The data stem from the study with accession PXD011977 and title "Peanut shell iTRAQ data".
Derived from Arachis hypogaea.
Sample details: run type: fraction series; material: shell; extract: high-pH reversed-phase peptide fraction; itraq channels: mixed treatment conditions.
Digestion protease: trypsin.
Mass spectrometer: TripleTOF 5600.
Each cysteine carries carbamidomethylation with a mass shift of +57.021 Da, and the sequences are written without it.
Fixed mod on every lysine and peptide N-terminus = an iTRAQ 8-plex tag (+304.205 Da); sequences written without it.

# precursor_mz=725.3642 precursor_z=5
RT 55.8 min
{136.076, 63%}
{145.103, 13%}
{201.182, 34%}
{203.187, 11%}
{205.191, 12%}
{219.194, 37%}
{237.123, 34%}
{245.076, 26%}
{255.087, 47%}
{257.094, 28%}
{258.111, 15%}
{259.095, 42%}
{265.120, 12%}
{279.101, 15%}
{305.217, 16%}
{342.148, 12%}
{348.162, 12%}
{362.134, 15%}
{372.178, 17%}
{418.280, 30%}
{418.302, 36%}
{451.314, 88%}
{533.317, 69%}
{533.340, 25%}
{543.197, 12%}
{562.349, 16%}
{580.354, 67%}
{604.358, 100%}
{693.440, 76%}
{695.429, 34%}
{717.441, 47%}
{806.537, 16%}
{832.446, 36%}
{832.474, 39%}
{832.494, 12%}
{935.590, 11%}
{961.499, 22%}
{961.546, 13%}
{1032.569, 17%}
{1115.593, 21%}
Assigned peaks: 451.314 is y1 +K | 580.354 is y2 +E | 693.440 is y3 +L | 806.537 is y4 +I | 935.590 is y5 +E | 418.302 is b1 +I | 533.317 is b2 +D | 604.358 is b3 +A | 717.441 is b4 +I | 832.474 is b5 +D | 961.499 is b6 +E | 1032.569 is b7 +A | 562.349 is y2-H2O | 1115.593 is b8-H2O | 237.123 is TY-CO internal | 245.076 is DE internal | 265.120 is TY internal | 136.076 is Imm-Y
Call: IDAIDEATYTYDYTISGGTGFQEILEK selected as M+1
Confidence: 0.70
Not ruled out: IDAIDEATYTYDYTISGGTGFQ(deam)EILEK, 0.15
Neutral mass: 3621.785 Da (M+1 peak)